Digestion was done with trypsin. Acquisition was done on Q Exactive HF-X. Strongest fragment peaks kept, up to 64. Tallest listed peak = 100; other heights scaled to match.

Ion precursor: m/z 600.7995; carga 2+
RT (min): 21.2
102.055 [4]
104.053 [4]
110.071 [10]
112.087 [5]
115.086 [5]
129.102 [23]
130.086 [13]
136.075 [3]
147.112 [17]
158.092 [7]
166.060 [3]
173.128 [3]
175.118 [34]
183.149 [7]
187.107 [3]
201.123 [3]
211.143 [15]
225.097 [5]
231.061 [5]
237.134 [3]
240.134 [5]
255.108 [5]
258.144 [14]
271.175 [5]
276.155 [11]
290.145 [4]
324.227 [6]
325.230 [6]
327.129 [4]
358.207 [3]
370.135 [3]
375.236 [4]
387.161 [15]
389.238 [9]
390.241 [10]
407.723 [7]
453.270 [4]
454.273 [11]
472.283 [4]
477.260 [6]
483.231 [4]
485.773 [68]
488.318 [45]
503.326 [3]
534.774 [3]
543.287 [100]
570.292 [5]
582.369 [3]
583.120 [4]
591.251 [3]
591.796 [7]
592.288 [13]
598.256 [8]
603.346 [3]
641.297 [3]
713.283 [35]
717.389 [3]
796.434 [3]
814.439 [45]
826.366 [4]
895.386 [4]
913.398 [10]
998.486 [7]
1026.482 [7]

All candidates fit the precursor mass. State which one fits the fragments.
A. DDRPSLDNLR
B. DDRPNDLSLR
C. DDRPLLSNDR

B, i.e. DDRPNDLSLR. b and y ions matched: 10 for A, 16 for B and 10 for C.

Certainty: 99%
Peak assignments: 175.118: y1+ | 375.236: y3+ | 488.318: y4+ | 603.346: y5+ | 717.389: y6+ | 814.439: y7+ | 407.723: y7++ | 485.773: y8++ | 543.287: y9++ | 231.061: b2+ | 387.161: b3+ | 598.256: b5+ | 713.283: b6+ | 826.366: b7+ | 913.398: b8+ | 1026.482: b9+ | 158.092: y1-NH3+ | 271.175: y2-NH3+ | 358.207: y3-NH3+ | 796.434: y7-H2O+ | 477.260: y8-NH3++ | 534.774: y9-NH3++ | 370.135: b3-NH3+ | 895.386: b8-H2O+ | 998.486: a9+ | 591.796: parent-H2O++ | 592.288: parent-NH3++ | 173.128: internal LS-CO | 201.123: internal LS | 327.129: internal PND | 483.231: internal DRPN | 112.087: imm R-NH3